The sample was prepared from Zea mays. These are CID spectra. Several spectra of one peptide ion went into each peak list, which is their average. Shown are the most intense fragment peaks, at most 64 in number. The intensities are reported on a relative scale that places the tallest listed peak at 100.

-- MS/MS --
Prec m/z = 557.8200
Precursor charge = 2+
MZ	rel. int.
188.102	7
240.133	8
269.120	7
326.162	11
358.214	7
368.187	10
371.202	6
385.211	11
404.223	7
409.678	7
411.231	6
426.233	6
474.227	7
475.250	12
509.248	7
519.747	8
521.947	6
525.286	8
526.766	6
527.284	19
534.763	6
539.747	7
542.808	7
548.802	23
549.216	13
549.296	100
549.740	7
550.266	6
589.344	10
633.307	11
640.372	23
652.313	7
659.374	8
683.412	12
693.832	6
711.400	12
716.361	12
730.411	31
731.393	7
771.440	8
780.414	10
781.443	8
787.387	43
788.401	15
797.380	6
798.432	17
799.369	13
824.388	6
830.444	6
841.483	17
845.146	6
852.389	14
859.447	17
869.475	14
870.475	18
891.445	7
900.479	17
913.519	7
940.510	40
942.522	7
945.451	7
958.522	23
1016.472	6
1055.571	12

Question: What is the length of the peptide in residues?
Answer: Its length is 11 residues.

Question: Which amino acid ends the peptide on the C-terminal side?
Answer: R, that is, arginine.

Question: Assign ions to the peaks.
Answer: [(404.22, "y4"), (475.25, "y5 +A"), (659.37, "y7 +AL"), (730.41, "y8 +A"), (859.45, "y9 +E"), (958.52, "y10 +V"), (385.21, "b3 +RVE"), (527.28, "b5 +AA"), (640.37, "b6 +L"), (711.40, "b7 +A"), (798.43, "b8 +S"), (869.48, "b9 +A"), (940.51, "b10 +A"), (368.19, "b3-NH3"), (780.41, "b8-H2O"), (426.23, "b9-H2O++"), (683.41, "a7"), (841.48, "a9"), (548.80, "precursor-H2O++"), (549.30, "precursor-NH3++")]

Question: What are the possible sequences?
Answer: RVEAALASAAR
Certainty: 99%

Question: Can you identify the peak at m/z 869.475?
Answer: At m/z 869.475: b9, corresponding to the first 9 residues (RVEAALASA), charge 1+.

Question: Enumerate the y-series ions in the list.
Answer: y4, y5, y7, y8, y9 and y10.

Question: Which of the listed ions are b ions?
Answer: b3, b5, b6, b7, b8, b9 and b10.